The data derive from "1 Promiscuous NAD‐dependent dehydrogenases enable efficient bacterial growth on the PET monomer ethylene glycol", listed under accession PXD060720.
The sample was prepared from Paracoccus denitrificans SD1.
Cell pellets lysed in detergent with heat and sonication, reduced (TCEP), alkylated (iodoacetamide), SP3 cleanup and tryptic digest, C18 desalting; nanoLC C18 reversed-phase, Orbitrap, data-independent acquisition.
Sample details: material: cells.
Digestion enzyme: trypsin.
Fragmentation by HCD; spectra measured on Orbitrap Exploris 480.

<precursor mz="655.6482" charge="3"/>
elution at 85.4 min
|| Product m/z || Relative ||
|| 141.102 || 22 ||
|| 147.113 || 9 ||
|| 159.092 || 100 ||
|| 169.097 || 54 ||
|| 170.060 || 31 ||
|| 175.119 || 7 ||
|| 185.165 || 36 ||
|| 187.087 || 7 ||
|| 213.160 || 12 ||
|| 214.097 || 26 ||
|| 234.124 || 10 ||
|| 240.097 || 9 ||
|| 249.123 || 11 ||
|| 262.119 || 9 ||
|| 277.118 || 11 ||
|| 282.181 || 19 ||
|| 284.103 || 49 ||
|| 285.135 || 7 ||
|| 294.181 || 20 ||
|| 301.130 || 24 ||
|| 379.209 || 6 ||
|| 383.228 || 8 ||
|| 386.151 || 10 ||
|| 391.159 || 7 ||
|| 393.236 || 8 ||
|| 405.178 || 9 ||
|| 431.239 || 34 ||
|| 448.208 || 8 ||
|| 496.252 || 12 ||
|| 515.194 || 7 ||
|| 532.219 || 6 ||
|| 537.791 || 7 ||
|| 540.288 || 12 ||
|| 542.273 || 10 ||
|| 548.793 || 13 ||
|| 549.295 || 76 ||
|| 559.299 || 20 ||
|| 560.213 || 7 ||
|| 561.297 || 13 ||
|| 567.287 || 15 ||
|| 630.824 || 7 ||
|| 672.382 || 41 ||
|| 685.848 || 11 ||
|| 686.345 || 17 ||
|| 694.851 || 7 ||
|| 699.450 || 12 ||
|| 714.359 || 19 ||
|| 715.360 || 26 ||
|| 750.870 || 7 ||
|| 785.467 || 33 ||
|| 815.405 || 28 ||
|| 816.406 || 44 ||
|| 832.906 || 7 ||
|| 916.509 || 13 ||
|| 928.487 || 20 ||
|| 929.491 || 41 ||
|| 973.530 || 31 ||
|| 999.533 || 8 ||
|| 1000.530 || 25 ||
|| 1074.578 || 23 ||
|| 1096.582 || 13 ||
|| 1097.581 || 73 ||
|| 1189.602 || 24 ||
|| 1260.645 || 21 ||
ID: WNFEQADTGMLLQHFK [99%]
PTMs: none | Share of listed intensity explained: 45% | Cleavages seen: 13 of 15 | Protein: Glycine--tRNA ligase alpha subunit (glyQ, A1AZF6) | Residues: 216-231 | Protein's organism: Paracoccus denitrificans | Neutral mass: 1963.923 Da | Order not shown by the fragments: W1-N2, F3-E4
Assigned peaks:
y1: 147.11
imm. W: 159.09
internal-NF-CO: 234.12
internal-FE-CO: 249.12
internal-NF: 262.12
internal-FE: 277.12
b2-NH3: 284.10
internal-HF: 285.14
y2: 294.18
b2: 301.13
internal-LQH: 379.21
internal-NFE: 391.16
y6++: 393.24
internal-FEQ: 405.18
y3: 431.24
y9++: 537.79
y4-NH3: 542.27
y4: 559.30
b4-NH3: 560.21
y11++: 630.82
y5: 672.38
y12-H2O++: 685.85
y12-NH3++: 686.35
y12++: 694.85
y6: 785.47
y14++: 832.91
y7: 916.51
y8: 973.53
y9: 1074.58
y10: 1189.60
y11: 1260.65
Probably co-isolated: IVPALTFAFSSR, charge 2, m/z 654.87; its peaks: y1 175.12, b2 213.16, y4 496.25, y5 567.29, y6 714.36, y7 815.41, y8 928.49, y10 1096.58